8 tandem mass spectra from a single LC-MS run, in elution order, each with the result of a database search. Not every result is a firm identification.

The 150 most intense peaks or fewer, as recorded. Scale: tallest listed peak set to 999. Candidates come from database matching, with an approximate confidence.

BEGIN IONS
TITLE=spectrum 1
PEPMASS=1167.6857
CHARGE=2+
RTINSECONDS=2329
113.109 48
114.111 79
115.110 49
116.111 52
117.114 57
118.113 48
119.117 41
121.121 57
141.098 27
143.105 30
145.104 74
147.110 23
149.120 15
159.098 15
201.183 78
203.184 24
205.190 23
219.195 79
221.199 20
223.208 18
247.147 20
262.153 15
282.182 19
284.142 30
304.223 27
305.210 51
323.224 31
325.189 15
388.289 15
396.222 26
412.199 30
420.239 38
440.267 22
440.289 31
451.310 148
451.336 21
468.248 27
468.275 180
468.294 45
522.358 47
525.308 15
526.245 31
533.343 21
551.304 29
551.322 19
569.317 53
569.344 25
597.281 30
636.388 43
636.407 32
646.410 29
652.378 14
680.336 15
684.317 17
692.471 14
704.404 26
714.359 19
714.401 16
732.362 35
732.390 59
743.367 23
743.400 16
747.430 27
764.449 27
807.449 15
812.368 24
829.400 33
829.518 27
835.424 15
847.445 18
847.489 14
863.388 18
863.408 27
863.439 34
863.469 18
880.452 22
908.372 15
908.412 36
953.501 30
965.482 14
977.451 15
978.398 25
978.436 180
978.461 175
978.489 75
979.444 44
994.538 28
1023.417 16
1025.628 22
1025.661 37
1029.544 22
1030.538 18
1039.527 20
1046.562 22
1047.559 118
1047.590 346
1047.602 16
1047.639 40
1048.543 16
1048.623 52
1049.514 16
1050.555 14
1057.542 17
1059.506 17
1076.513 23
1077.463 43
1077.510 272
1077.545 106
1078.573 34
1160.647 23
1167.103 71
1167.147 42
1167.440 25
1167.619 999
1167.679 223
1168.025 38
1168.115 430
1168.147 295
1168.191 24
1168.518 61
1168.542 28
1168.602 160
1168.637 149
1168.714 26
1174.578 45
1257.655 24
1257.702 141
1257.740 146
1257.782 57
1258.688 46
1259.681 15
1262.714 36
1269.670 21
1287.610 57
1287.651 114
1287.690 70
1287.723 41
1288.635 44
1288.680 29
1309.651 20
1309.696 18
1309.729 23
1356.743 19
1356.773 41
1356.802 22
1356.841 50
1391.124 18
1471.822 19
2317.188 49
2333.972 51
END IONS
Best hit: [iTRAQ8plex]-DLISNFLSDPVHGAIK[iTRAQ8plex] (confidence 0.90)
PTMs: an iTRAQ 8-plex tag on the N-terminus and an iTRAQ 8-plex tag on K16 | Error: +15.6 ppm
Assigned peaks:
m/z 113.11: reporter
m/z 114.11: reporter
m/z 115.11: reporter
m/z 116.11: reporter
m/z 117.11: reporter
m/z 118.11: reporter
m/z 119.12: reporter
m/z 121.12: reporter
m/z 305.21: cleaved tag
m/z 420.24: b1
m/z 451.31: y1
m/z 646.41: b3
m/z 692.47: y4
m/z 829.52: y5
m/z 847.49: b5
m/z 994.54: b6
m/z 1025.63: y7
m/z 1309.70: b9

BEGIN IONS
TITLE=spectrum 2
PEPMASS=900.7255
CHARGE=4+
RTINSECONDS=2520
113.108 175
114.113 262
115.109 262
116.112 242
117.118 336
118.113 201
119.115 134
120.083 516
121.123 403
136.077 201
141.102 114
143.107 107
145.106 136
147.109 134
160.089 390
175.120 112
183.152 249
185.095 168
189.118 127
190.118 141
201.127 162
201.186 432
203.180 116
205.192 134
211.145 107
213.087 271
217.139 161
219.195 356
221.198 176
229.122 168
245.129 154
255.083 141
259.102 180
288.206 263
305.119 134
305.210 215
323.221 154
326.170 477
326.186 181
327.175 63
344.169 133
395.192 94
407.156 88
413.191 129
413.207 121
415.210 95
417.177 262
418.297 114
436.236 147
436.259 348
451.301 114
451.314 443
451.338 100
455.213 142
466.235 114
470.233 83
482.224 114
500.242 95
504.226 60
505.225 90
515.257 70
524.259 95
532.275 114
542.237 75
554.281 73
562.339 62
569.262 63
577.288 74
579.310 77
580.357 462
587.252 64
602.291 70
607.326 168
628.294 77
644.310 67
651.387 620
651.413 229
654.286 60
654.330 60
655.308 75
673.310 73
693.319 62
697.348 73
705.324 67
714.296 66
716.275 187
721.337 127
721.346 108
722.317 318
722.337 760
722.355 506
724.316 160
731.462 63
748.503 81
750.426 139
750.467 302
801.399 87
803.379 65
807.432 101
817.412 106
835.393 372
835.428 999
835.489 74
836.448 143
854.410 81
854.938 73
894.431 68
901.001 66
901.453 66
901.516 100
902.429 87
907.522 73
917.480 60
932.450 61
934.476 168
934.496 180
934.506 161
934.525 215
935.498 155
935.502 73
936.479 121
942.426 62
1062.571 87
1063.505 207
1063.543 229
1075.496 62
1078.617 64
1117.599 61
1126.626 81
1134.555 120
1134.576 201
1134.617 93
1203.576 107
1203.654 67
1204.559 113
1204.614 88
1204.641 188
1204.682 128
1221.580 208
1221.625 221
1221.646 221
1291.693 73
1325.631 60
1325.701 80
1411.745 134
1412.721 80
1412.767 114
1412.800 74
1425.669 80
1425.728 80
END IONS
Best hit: [iTRAQ8plex]-MGNDLVEASPLDSSATPFGDSPDLEVAEK[iTRAQ8plex] (confidence 0.90)
PTMs: an iTRAQ 8-plex tag on the N-terminus and an iTRAQ 8-plex tag on K29 | Error: +25.5 ppm
Assigned peaks:
m/z 113.11: reporter
m/z 114.11: reporter
m/z 115.11: reporter
m/z 116.11: reporter
m/z 117.12: reporter
m/z 118.11: reporter
m/z 119.12: reporter
m/z 305.21: cleaved tag
m/z 326.17: int PLD
m/z 327.18: int PLD M+1
m/z 407.16: int FGDS
m/z 417.18: int PFGD
m/z 436.26: b1
m/z 451.31: y1
m/z 455.21: int PDLE
m/z 554.28: int PDLEV
m/z 580.36: y2
m/z 607.33: b3
m/z 651.39: y3
m/z 705.32: b4-NH3
m/z 722.34: b4
m/z 750.47: y4
m/z 807.43: a5
m/z 817.41: b5-H2O
m/z 835.43: b5
m/z 917.48: b6-NH3
m/z 934.50: b6
m/z 935.50: b6 M+1
m/z 1063.54: b7
m/z 1134.58: b8
m/z 1203.58: b9-H2O
m/z 1204.56: b9-NH3
m/z 1204.68: y8
m/z 1221.63: b9
m/z 1291.69: y9

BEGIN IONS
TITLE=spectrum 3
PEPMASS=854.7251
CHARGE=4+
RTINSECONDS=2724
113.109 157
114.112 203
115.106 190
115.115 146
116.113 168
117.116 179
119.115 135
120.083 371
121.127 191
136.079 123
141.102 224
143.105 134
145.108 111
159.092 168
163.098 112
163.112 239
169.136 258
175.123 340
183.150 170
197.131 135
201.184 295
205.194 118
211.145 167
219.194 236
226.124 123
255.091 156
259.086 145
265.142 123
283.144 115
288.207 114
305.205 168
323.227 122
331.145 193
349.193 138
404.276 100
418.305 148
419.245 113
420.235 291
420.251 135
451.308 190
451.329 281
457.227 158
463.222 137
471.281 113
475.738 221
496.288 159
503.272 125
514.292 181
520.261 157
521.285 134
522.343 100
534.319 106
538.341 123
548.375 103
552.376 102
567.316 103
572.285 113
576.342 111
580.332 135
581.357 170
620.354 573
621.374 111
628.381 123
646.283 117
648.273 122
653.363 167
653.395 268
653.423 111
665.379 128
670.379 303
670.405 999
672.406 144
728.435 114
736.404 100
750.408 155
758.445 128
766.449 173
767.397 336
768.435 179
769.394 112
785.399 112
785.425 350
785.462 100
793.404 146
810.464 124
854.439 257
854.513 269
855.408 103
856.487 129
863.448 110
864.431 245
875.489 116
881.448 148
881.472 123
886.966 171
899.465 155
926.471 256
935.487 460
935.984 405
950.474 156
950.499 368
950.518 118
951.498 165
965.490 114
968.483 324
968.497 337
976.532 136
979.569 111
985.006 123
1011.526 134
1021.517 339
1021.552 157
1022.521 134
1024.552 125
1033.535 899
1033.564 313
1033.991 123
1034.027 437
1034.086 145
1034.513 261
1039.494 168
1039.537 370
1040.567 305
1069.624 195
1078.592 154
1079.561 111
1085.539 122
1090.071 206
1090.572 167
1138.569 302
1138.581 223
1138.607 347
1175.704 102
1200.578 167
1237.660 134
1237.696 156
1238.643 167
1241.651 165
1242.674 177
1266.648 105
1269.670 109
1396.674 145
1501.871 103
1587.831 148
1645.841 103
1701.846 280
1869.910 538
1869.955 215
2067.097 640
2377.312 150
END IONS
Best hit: [iTRAQ8plex]-DTVFNSAVVLPVPAGGPTVTFAADDPLRER (confidence 0.99)
PTMs: an iTRAQ 8-plex tag on the N-terminus | Error: +18.2 ppm
Assigned peaks:
m/z 113.11: reporter
m/z 114.11: reporter
m/z 115.11: reporter
m/z 115.12: reporter
m/z 116.11: reporter
m/z 117.12: reporter
m/z 119.12: reporter
m/z 420.24: b1
m/z 496.29: int PLRE
m/z 503.27: b2-H2O
m/z 521.29: b2
m/z 620.35: b3
m/z 653.36: y5-NH3
m/z 670.41: y5
m/z 785.40: y14-H2O++
m/z 785.43: y6
m/z 863.45: b5-H2O
m/z 864.43: b5-NH3
m/z 881.47: b5
m/z 886.97: y17++
m/z 926.47: y18-H2O++
m/z 935.49: y18++
m/z 935.98: y18++ M+1
m/z 950.50: b6-H2O
m/z 951.50: b6-H2O M+1
m/z 968.50: b6
m/z 985.01: y19++
m/z 1021.52: b7-H2O
m/z 1022.52: b7-H2O M+1
m/z 1033.54: y20++
m/z 1039.54: b7
m/z 1090.07: y21++
m/z 1090.57: y21++ M+1
m/z 1138.61: b8
m/z 1237.66: b9
m/z 1587.83: y14
m/z 1701.85: y16
m/z 1869.96: y18
m/z 2377.31: y23

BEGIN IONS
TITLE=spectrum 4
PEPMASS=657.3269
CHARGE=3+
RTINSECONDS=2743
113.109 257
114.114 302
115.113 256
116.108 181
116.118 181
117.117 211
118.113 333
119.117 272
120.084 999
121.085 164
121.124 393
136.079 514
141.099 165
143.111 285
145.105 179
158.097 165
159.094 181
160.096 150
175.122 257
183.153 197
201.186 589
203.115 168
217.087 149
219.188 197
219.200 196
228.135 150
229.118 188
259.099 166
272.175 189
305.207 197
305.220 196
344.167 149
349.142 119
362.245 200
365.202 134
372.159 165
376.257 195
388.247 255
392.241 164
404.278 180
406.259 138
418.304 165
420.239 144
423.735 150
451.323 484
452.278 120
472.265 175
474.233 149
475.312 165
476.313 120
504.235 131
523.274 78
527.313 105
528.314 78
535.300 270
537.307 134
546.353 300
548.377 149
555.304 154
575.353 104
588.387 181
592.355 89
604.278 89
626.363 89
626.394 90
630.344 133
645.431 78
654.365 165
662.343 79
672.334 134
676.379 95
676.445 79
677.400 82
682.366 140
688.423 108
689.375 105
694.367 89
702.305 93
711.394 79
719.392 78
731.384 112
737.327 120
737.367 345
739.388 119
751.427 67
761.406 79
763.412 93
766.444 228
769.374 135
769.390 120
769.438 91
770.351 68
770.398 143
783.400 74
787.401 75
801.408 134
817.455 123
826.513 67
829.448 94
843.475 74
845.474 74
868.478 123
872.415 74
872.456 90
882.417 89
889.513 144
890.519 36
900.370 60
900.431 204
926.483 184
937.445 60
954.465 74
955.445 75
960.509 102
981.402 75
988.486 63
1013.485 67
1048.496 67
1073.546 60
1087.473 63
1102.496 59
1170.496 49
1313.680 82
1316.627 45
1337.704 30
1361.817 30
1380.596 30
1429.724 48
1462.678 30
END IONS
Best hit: [iTRAQ8plex]-SYVFGEDVSFGGVFR (confidence 0.80)
Assigned peaks:
m/z 113.11: reporter
m/z 114.11: reporter
m/z 115.11: reporter
m/z 116.11: reporter
m/z 116.12: reporter
m/z 117.12: reporter
m/z 118.11: reporter
m/z 119.12: reporter
m/z 175.12: y1
m/z 392.24: b1
m/z 527.31: a2
m/z 535.30: y5
m/z 537.31: b2-H2O
m/z 555.30: b2
m/z 626.39: a3
m/z 654.37: b3
m/z 682.37: y6
m/z 769.39: y7
m/z 868.48: y8
m/z 1316.63: y12

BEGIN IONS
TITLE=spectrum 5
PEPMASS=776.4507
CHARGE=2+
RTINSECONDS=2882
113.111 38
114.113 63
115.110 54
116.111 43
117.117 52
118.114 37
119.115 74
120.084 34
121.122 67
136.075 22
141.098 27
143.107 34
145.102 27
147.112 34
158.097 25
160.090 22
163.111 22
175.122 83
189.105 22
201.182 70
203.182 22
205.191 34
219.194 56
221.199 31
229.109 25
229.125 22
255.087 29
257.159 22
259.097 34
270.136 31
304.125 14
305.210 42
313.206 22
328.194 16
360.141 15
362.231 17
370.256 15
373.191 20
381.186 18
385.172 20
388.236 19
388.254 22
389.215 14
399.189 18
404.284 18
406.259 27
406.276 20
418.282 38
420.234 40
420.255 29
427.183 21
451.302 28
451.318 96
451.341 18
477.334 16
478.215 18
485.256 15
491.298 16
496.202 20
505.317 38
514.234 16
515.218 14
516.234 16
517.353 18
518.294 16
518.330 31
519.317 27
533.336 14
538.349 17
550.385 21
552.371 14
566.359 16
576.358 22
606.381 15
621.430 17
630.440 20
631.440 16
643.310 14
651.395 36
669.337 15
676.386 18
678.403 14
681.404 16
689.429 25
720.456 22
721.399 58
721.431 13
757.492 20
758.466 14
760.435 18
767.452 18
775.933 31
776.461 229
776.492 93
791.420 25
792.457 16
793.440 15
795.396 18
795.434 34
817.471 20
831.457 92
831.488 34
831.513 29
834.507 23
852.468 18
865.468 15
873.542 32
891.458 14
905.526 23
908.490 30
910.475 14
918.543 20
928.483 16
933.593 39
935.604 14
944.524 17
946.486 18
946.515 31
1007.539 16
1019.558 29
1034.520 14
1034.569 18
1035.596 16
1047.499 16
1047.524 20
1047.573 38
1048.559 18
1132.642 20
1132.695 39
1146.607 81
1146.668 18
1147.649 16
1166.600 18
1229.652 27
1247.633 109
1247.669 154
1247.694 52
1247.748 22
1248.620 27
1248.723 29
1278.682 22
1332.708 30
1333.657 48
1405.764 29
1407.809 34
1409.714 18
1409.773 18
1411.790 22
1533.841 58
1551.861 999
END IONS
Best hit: [iTRAQ8plex]-TVTDALEMLVR (confidence 0.90)
PTMs: an iTRAQ 8-plex tag on the N-terminus | Error: +14.4 ppm
Assigned peaks:
m/z 113.11: reporter
m/z 114.11: reporter
m/z 115.11: reporter
m/z 116.11: reporter
m/z 117.12: reporter
m/z 118.11: reporter
m/z 119.12: reporter
m/z 121.12: reporter
m/z 175.12: y1
m/z 257.16: y2-NH3
m/z 305.21: cleaved tag
m/z 406.26: b1
m/z 477.33: a2
m/z 606.38: b3
m/z 721.40: b4
m/z 760.44: y6
m/z 831.49: y7
m/z 905.53: b6
m/z 928.48: y8-H2O
m/z 946.52: y8
m/z 1034.57: b7
m/z 1146.61: y10
m/z 1278.68: b9
m/z 1551.86: precursor

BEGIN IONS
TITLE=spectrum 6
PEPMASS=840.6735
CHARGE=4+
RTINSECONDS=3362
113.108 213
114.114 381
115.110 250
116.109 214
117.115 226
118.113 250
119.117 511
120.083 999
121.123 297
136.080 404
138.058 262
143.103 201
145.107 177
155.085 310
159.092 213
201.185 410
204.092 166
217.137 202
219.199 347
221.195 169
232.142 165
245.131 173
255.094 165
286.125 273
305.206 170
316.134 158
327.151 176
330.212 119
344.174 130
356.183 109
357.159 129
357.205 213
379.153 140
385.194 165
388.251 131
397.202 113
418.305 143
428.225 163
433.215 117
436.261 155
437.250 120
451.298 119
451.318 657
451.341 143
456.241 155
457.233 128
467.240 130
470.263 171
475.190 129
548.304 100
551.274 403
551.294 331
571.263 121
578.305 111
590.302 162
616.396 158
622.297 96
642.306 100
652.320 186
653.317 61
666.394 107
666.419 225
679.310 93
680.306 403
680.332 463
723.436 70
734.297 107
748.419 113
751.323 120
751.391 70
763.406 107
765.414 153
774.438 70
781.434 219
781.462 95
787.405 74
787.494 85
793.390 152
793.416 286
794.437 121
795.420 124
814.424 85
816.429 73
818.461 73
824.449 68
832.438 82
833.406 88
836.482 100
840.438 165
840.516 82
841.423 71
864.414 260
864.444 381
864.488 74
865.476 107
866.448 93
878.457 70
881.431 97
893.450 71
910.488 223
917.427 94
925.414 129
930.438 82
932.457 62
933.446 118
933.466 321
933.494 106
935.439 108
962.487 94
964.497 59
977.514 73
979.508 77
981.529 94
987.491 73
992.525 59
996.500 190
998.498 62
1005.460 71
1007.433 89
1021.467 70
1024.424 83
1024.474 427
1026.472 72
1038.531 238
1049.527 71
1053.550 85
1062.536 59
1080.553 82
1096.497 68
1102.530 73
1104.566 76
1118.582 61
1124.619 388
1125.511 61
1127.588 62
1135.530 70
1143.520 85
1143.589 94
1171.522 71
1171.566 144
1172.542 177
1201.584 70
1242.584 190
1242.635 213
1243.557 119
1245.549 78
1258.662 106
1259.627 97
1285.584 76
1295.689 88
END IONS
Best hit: [iTRAQ8plex]-MDELAC[Carbamidomethyl]FAPGMVALGSFGYGAEDSQK[iTRAQ8plex] (confidence 0.99)
PTMs: an iTRAQ 8-plex tag on the N-terminus, carbamidomethylation on C6 and an iTRAQ 8-plex tag on K26 | Error: +15.3 ppm
Assigned peaks:
m/z 113.11: reporter
m/z 114.11: reporter
m/z 115.11: reporter
m/z 116.11: reporter
m/z 117.12: reporter
m/z 118.11: reporter
m/z 119.12: reporter
m/z 136.08: imm Y
m/z 286.13: int PGM
m/z 357.16: int APGM
m/z 385.19: int PGMV
m/z 436.26: b1
m/z 451.32: y1
m/z 551.27: b2
m/z 652.32: a3
m/z 666.42: y3
m/z 680.33: b3
m/z 765.41: a4
m/z 781.43: y4
m/z 793.42: b4
m/z 864.44: b5
m/z 893.45: y5-NH3
m/z 910.49: y5
m/z 964.50: y6-NH3
m/z 981.53: y6
m/z 1024.47: b6
m/z 1038.53: y7
m/z 1171.57: b7
m/z 1201.58: y8
m/z 1242.58: b8

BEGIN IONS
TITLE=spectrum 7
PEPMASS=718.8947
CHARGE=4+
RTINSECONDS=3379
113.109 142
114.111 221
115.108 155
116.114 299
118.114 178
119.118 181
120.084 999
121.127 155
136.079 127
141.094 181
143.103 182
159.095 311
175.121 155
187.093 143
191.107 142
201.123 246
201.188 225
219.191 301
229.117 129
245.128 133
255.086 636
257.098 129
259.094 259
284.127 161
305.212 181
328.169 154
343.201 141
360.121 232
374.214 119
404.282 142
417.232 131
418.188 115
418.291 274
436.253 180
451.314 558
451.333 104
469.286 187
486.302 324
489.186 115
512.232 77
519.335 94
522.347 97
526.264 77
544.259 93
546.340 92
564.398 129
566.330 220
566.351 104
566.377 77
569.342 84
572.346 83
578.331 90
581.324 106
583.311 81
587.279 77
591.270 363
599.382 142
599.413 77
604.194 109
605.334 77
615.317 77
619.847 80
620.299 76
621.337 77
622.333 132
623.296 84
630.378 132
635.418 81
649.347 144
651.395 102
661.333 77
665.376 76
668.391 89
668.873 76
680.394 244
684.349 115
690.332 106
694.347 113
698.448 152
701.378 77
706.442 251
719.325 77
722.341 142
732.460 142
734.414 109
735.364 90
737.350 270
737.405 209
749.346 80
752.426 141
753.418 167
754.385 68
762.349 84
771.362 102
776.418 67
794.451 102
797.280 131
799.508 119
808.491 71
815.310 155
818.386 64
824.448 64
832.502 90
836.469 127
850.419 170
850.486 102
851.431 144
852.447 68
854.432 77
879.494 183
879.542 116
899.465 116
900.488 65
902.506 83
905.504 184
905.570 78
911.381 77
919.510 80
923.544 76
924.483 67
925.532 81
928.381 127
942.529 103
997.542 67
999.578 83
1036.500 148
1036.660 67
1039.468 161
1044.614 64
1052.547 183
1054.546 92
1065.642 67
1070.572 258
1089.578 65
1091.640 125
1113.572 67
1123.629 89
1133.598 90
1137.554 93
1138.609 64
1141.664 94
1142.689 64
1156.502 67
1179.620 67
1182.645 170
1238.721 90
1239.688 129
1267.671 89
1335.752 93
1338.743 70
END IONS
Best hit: [iTRAQ8plex]-LFDGVSFPAVLSPPPSSATVLPLTR (confidence 0.99)
PTMs: an iTRAQ 8-plex tag on the N-terminus | Error: -19.3 ppm
Assigned peaks:
m/z 113.11: reporter
m/z 114.11: reporter
m/z 115.11: reporter
m/z 116.11: reporter
m/z 118.11: reporter
m/z 119.12: reporter
m/z 175.12: y1
m/z 305.21: cleaved tag
m/z 418.29: b1
m/z 469.29: y4-NH3
m/z 486.30: y4
m/z 599.38: y5
m/z 619.85: y12++
m/z 668.39: y13++
m/z 680.39: b3
m/z 698.45: y6
m/z 737.41: b4
m/z 799.51: y7
m/z 836.47: b5
m/z 905.50: b6-H2O
m/z 1044.61: y10
m/z 1052.55: b7-H2O
m/z 1070.57: b7
m/z 1123.63: y11-H2O
m/z 1141.66: y11
m/z 1238.72: y12
m/z 1335.75: y13

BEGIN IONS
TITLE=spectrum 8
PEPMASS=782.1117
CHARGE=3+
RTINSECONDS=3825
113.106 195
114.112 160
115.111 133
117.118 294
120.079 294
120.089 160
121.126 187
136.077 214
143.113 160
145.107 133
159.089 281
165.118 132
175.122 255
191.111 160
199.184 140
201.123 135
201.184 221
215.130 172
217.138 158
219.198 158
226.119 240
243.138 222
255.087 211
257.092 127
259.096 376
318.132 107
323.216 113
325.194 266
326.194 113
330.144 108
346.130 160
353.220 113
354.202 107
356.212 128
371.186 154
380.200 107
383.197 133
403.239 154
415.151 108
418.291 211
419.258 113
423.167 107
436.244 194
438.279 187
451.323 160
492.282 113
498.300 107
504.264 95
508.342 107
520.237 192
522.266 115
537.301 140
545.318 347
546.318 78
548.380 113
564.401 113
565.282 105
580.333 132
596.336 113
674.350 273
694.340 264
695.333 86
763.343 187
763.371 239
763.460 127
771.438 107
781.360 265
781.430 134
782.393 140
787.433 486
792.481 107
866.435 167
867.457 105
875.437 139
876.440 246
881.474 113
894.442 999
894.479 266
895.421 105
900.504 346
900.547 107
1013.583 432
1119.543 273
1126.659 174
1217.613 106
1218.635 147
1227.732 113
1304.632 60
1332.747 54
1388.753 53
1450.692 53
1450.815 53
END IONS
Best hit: [iTRAQ8plex]-MEESIPQVIILLEAAVER (confidence 0.90)
PTMs: an iTRAQ 8-plex tag on the N-terminus | Error: +4.5 ppm
Assigned peaks:
m/z 113.11: reporter
m/z 114.11: reporter
m/z 115.11: reporter
m/z 117.12: reporter
m/z 175.12: y1
m/z 498.30: y9-H2O++
m/z 537.30: a2
m/z 674.35: y6
m/z 694.34: b3
m/z 763.37: b4-H2O
m/z 787.43: y7
m/z 876.44: b5-H2O
m/z 894.44: b5
m/z 900.50: y8
m/z 1013.58: y9
m/z 1218.64: b8

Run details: The sample originates from Arachis hypogaea. The sample: run type: fraction series; material: shell; extract: high-pH reversed-phase peptide fraction; itraq channels: mixed treatment conditions. The digest was prepared with trypsin. What were the spectra measured on? TripleTOF 5600.